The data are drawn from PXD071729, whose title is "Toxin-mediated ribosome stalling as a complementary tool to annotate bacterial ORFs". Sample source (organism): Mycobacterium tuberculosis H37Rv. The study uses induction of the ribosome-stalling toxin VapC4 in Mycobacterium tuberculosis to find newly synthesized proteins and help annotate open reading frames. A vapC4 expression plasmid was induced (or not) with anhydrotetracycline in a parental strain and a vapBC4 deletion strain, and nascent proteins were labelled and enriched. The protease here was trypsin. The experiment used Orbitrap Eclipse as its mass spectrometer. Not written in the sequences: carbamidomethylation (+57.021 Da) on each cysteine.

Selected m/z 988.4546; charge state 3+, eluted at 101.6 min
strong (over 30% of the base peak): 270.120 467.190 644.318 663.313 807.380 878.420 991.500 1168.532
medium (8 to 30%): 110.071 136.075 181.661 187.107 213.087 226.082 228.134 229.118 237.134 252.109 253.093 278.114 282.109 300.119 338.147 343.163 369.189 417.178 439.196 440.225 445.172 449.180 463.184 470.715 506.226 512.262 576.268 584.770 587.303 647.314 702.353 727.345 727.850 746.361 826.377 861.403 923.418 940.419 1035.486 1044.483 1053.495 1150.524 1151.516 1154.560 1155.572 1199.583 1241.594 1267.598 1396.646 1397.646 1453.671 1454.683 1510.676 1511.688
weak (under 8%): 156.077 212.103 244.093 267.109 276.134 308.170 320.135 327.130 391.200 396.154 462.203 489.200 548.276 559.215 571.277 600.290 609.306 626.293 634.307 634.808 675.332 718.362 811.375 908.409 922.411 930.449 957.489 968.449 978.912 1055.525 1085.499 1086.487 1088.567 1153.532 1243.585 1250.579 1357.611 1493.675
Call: EAHEPVYNLDVENPDSYLAYGFAVHN
Probability correct: 0.99
Molecular formula: C134H187N33O44
Calculated monoisotopic mass: 2962.3410 Da
Error: +0.3 ppm
Backbone bonds with an ion: 20 of 25
Protein's organism: Mycobacterium tuberculosis
Measured neutral mass: 2962.342 Da
Ion assignments:
* 110.07 = immonium H
* 136.08 = immonium Y
* 212.10 = y4-NH3(2+)
* 213.09 = int. PD
* 226.08 = int. EN-H2O
* 228.13 = int. NL
* 229.12 = int. LD
* 237.13 = int. VH
* 244.09 = int. EN
* 252.11 = y2-H2O
* 253.09 = y2-NH3
* 267.11 = int. HE
* 270.12 = y2
* 276.13 = int. GFA
* 278.11 = int. YN
* 282.11 = int. PDS-H2O
* 300.12 = int. PDS
* 308.17 = int. AVH
* 320.14 = b3-H2O
* 327.13 = int. NPD
* 338.15 = b3
* 343.16 = int. NLD
* 369.19 = y3
* 391.20 = int. YNL
* 439.20 = a4
* 440.23 = y4
* 449.18 = b4-H2O
* 462.20 = b8-NH3(2+)
* 463.18 = int. PDSY
* 467.19 = b4
* 470.72 = b8(2+)
* 506.23 = int. YNLD
* 576.27 = int. PDSYL
* 584.77 = b10(2+)
* 587.30 = y5
* 634.31 = b11(2+)
* 634.81 = b11(2+) iso1
* 644.32 = y6
* 663.31 = b6
* 727.35 = y13(2+)
* 727.85 = y13(2+) iso1
* 807.38 = y7
* 826.38 = b7
* 861.40 = y8-NH3
* 878.42 = y8
* 922.41 = b8-H2O
* 923.42 = b8-H2O iso1
* 940.42 = b8
* 991.50 = y9
* 1035.49 = b9-H2O
* 1053.50 = b9
* 1150.52 = b10-H2O
* 1151.52 = b10-NH3
* 1154.56 = y10
* 1155.57 = y10 iso1
* 1168.53 = b10
* 1241.59 = y11
* 1250.58 = b11-NH3
* 1267.60 = b11
* 1396.65 = b12
* 1397.65 = b12 iso1
* 1453.67 = y13
* 1454.68 = y13 iso1
* 1493.68 = b13-NH3
* 1510.68 = b13
* 1511.69 = b13 iso1